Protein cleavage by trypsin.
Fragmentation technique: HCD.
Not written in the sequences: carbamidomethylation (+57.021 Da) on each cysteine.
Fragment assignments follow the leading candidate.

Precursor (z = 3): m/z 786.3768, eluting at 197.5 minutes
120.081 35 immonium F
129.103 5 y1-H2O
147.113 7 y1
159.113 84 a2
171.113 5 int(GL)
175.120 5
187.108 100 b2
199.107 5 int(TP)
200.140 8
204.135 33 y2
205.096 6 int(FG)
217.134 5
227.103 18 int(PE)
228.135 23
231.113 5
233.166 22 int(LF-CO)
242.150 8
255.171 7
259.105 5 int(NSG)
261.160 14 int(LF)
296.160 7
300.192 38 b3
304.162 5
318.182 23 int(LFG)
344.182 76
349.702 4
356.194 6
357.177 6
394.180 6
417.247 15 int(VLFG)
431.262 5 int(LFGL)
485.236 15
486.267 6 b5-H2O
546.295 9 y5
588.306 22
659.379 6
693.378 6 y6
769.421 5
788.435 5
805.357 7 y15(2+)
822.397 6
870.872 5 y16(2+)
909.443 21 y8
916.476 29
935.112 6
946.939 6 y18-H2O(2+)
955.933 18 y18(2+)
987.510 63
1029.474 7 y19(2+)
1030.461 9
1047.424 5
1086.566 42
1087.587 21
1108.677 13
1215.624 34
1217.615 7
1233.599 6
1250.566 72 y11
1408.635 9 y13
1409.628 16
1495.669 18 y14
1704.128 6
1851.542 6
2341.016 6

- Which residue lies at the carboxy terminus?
  Lysine, K.

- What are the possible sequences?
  {"SVLFGLMNSGTPEDSEFRADGK": "almost certain, 99%"}

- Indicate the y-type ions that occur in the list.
  y1, y2, y5, y6, y8, y11, y13, y14, y15, y16, y18 and y19.

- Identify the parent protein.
  Serine/threonine-protein kinase haspin (HASPIN, Q8TF76), residues 243 to 264.

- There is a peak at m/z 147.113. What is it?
  m/z 147.113, ion y1, the last residue (K), charge 1+.